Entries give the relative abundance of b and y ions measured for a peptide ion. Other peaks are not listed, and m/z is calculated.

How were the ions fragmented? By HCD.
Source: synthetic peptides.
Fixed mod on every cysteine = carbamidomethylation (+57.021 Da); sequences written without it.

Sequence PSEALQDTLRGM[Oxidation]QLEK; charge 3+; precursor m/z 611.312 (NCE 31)
	(147.1128,31%) (y1)
	(185.0921,44%) (b2)
	(259.1526,2%) (y4++)
	(276.1554,20%) (y2)
	(314.1347,20%) (b3)
	(385.1718,25%) (b4)
	(389.2395,9%) (y3)
	(495.7737,1%) (y8++)
	(498.2558,8%) (b5)
	(517.2980,3%) (y4)
	(546.2975,17%) (y9++)
	(556.2908,2%) (b10++)
	(584.8015,2%) (b11++)
	(603.8110,8%) (y10++)
	(626.3144,5%) (b6)
	(658.3192,6%) (b12++)
	(664.3334,1%) (y5)
	(667.8403,23%) (y11++)
	(721.3549,5%) (y6)
	(722.3484,11%) (b13++)
	(724.3823,30%) (y12++)
	(741.3414,4%) (b7)
	(759.9009,42%) (y13++)
	(778.8905,2%) (b14++)
	(824.4222,45%) (y14++)
	(842.3890,1%) (b8)
	(843.4118,1%) (b15++)
	(867.9382,100%) (y15++)
	(877.4560,2%) (y7)
	(990.5401,1%) (y8)
	(1091.5878,4%) (y9)
	(1111.5742,1%) (b10)
	(1206.6147,5%) (y10)
	(1334.6732,4%) (y11)

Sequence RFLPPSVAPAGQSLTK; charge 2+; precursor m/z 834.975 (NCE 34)
	(147.1128,32%) (y1)
	(248.1605,43%) (y2)
	(304.1768,6%) (b2)
	(361.2445,13%) (y3)
	(417.2609,36%) (b3)
	(434.7556,12%) (b8++)
	(448.2766,18%) (y4)
	(514.3137,8%) (b4)
	(626.8484,6%) (y13++)
	(633.3566,8%) (y6)
	(654.8566,8%) (b13++)
	(698.3984,12%) (b6)
	(797.4669,29%) (b7)
	(801.4465,33%) (y8)
	(868.5040,100%) (b8)
	(872.4836,12%) (y9)
	(1036.5939,23%) (b10)
	(1093.6152,21%) (b11)
	(1221.6738,17%) (b12)
	(1252.6896,14%) (y13)
	(1308.7059,17%) (b13)
	(1421.7899,16%) (b14)

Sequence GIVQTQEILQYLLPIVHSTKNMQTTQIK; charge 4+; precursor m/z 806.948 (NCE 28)
	(147.1128,12%) (y1)
	(171.1128,21%) (b2)
	(260.1969,5%) (y2)
	(270.1812,12%) (b3)
	(388.2554,4%) (y3)
	(398.2398,3%) (b4)
	(499.2875,3%) (b5)
	(575.9821,17%) (y15+++)
	(590.3508,4%) (y5)
	(613.6768,3%) (y16+++)
	(627.3461,4%) (b6)
	(640.3373,6%) (y11++)
	(708.8668,11%) (y12++)
	(756.3887,6%) (b7)
	(758.4011,11%) (y13++)
	(786.1068,8%) (y20+++)
	(849.4499,7%) (y7)
	(863.4694,100%) (y15++)
	(869.4727,8%) (b8)
	(920.0115,24%) (y16++)
	(963.4928,10%) (y8)
	(976.5535,25%) (y17++)
	(1058.0852,29%) (y18++)
	(1091.5878,5%) (y9)
	(1122.1145,12%) (y19++)
	(1178.6565,9%) (y20++)
	(1192.6354,3%) (y10)
	(1235.1985,5%) (y21++)
	(1279.6675,7%) (y11)
	(1299.7198,5%) (y22++)
	(1416.7263,4%) (y12)

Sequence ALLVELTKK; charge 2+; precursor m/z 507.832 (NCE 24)
	(147.1128,11%) (y1)
	(185.1284,66%) (b2)
	(275.2078,5%) (y2)
	(298.2125,39%) (b3)
	(359.2289,3%) (y6++)
	(376.2554,7%) (y3)
	(397.2809,9%) (b4)
	(415.7709,95%) (y7++)
	(472.3130,25%) (y8++)
	(489.3395,12%) (y4)
	(526.3235,6%) (b5)
	(618.3821,50%) (y5)
	(639.4076,4%) (b6)
	(717.4505,84%) (y6)
	(740.4553,4%) (b7)
	(830.5346,100%) (y7)
	(868.5502,1%) (b8)

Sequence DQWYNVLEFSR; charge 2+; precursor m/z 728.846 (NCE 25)
	(175.1190,5%) (y1)
	(244.0928,100%) (b2)
	(262.1510,13%) (y2)
	(409.2194,25%) (y3)
	(430.1721,39%) (b3)
	(514.2640,1%) (y8++)
	(538.2620,34%) (y4)
	(593.2354,9%) (b4)
	(607.3036,16%) (y9++)
	(651.3461,64%) (y5)
	(671.3329,1%) (y10++)
	(707.2784,4%) (b5)
	(750.4145,24%) (y6)
	(806.3468,14%) (b6)
	(864.4574,74%) (y7)
	(919.4308,3%) (b7)
	(1027.5208,85%) (y8)
	(1048.4734,2%) (b8)
	(1195.5419,2%) (b9)
	(1213.6000,69%) (y9)
	(1282.5739,1%) (b10)

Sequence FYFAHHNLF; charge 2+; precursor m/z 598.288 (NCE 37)
	(166.0863,100%) (y1)
	(311.1390,68%) (b2)
	(530.2722,54%) (y4)
	(667.3311,22%) (y5)
	(803.3624,28%) (b6)
	(885.4366,27%) (y7)

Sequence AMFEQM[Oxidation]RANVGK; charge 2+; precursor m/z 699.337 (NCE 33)
	(147.1128,42%) (y1)
	(203.0849,59%) (b2)
	(204.1343,100%) (y2)
	(303.2027,30%) (y3)
	(350.1533,24%) (b3)
	(598.2980,38%) (y10++)
	(644.3839,26%) (y6)
	(663.8183,26%) (y11++)
	(1048.5204,31%) (y9)
	(1195.5889,32%) (y10)

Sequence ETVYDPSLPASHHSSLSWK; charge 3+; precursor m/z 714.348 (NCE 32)
	(147.1128,8%) (y1)
	(231.0975,17%) (b2)
	(330.1660,9%) (b3)
	(333.1921,12%) (y2)
	(420.2242,10%) (y3)
	(491.2487,6%) (y8++)
	(534.7647,4%) (y9++)
	(618.8096,85%) (y11++)
	(620.3402,4%) (y5)
	(675.3517,19%) (y12++)
	(707.3723,16%) (y6)
	(718.8677,9%) (y13++)
	(767.3940,100%) (y14++)
	(824.9075,11%) (y15++)
	(844.4312,16%) (y7)
	(906.4392,11%) (y16++)
	(981.4901,12%) (y8)
	(1068.5221,10%) (y9)
	(1139.5592,8%) (y10)
	(1236.6119,79%) (y11)

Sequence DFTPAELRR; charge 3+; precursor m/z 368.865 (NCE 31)
	(175.1190,26%) (y1)
	(222.6557,18%) (y3++)
	(263.1026,10%) (b2)
	(287.1770,2%) (y4++)
	(322.6956,12%) (y5++)
	(331.2201,1%) (y2)
	(364.1503,1%) (b3)
	(371.2219,100%) (y6++)
	(421.7458,30%) (y7++)
	(444.3041,6%) (y3)
	(495.2800,1%) (y8++)
	(573.3467,4%) (y4)
	(644.3839,9%) (y5)
	(741.4366,2%) (y6)

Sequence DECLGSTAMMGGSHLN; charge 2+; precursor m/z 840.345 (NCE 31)
	(133.0608,3%) (y1)
	(245.0768,35%) (b2)
	(383.2037,33%) (y3)
	(405.1075,100%) (b3)
	(470.2358,8%) (y4)
	(518.1915,7%) (b4)
	(527.2573,15%) (y5)
	(575.2130,9%) (b5)
	(584.2787,52%) (y6)
	(638.2947,2%) (y13++)
	(662.2450,3%) (b6)
	(715.3192,40%) (y7)
	(718.3100,1%) (y14++)
	(763.2927,1%) (b7)
	(834.3298,3%) (b8)
	(846.3597,35%) (y8)
	(917.3968,42%) (y9)
	(965.3703,2%) (b9)
	(1018.4445,30%) (y10)
	(1105.4764,25%) (y11)
	(1162.4979,94%) (y12)
	(1275.5820,21%) (y13)
	(1435.6127,3%) (y14)

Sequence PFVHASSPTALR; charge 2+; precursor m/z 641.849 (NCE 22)
	(175.1190,9%) (y1)
	(245.1284,39%) (b2)
	(288.2030,2%) (y2)
	(344.1969,39%) (b3)
	(470.2540,100%) (y9++)
	(481.2558,44%) (b4)
	(519.7881,85%) (y10++)
	(552.2929,56%) (b5)
	(557.3406,21%) (y5)
	(593.3224,21%) (y11++)
	(639.3250,17%) (b6)
	(644.3726,22%) (y6)
	(726.3569,10%) (b7)
	(731.4046,77%) (y7)
	(802.4418,76%) (y8)
	(939.5007,55%) (y9)
	(1038.5691,9%) (y10)
	(1108.5786,4%) (b11)